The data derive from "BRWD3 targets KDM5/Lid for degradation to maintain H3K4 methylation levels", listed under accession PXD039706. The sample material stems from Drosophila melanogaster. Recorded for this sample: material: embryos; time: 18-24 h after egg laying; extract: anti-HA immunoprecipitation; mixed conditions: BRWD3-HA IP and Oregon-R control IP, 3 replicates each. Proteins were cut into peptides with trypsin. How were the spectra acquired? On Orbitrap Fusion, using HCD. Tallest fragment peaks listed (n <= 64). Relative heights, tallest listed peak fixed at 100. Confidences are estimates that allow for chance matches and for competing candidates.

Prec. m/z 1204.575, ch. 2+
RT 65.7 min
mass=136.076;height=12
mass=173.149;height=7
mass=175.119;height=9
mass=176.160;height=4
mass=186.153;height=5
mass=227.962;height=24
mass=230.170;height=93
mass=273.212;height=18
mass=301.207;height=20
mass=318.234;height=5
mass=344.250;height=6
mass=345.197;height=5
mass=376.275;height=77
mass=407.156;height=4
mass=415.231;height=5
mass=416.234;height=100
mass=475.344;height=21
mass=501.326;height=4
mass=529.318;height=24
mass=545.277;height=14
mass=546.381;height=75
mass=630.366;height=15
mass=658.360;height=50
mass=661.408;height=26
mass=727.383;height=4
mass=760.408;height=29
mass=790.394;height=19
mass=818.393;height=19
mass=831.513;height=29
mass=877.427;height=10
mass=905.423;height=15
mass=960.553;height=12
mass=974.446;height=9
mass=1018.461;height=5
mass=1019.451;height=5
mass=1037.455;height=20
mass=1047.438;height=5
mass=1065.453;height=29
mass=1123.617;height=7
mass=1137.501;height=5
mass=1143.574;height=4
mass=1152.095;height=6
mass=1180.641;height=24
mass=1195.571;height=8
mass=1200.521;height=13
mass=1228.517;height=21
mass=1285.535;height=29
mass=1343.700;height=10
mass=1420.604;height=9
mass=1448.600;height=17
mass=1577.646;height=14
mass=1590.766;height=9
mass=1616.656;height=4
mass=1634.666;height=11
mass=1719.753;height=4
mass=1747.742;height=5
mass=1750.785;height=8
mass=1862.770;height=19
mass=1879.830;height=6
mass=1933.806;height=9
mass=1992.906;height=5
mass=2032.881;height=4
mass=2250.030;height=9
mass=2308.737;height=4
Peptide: [TMT6plex]-ADIEC[Carbamidomethyl]SC[Carbamidomethyl]YGYEGIDAVK[TMT6plex] 99%
Elemental formula: C98[13C]8H164N22[15N]2O35S2
Explained intensity: 85%
Bonds covered: 16 of 16
Protein's organism: Drosophila melanogaster
Precursor neutral mass: 2407.135 Da
Matched peaks:
mass=136.076;height=12 immonium Y
mass=173.149;height=7 ?
mass=175.119;height=9 ?
mass=176.160;height=4 ?
mass=186.153;height=5 ?
mass=227.962;height=24 ?
mass=230.170;height=93 cleaved tag
mass=273.212;height=18 a1
mass=301.207;height=20 b1
mass=318.234;height=5 ?
mass=344.250;height=6 ?
mass=345.197;height=5 ?
mass=376.275;height=77 y1
mass=407.156;height=4 int GYEG
mass=415.231;height=5 ?
mass=416.234;height=100 b2
mass=475.344;height=21 y2
mass=501.326;height=4 a3
mass=529.318;height=24 b3
mass=545.277;height=14 ?
mass=546.381;height=75 y3
mass=630.366;height=15 a4
mass=658.360;height=50 b4
mass=661.408;height=26 y4
mass=727.383;height=4 ?
mass=760.408;height=29 ?
mass=790.394;height=19 a5
mass=818.393;height=19 b5
mass=831.513;height=29 y6
mass=877.427;height=10 a6
mass=905.423;height=15 b6
mass=960.553;height=12 y7
mass=974.446;height=9 ?
mass=1018.461;height=5 ?
mass=1019.451;height=5 ?
mass=1037.455;height=20 a7
mass=1047.438;height=5 b7-H2O
mass=1065.453;height=29 b7
mass=1123.617;height=7 y8
mass=1137.501;height=5 ?
mass=1143.574;height=4 ?
mass=1152.095;height=6 ?
mass=1180.641;height=24 y9
mass=1195.571;height=8 precursor-H2O^2+
mass=1200.521;height=13 a8
mass=1228.517;height=21 b8
mass=1285.535;height=29 b9
mass=1343.700;height=10 y10
mass=1420.604;height=9 a10
mass=1448.600;height=17 b10
mass=1577.646;height=14 b11
mass=1590.766;height=9 y12
mass=1616.656;height=4 b12-H2O
mass=1634.666;height=11 b12
mass=1719.753;height=4 a13
mass=1747.742;height=5 b13
mass=1750.785;height=8 y13
mass=1862.770;height=19 b14
mass=1879.830;height=6 y14
mass=1933.806;height=9 b15
mass=1992.906;height=5 y15
mass=2032.881;height=4 b16
mass=2250.030;height=9 ?
mass=2308.737;height=4 ?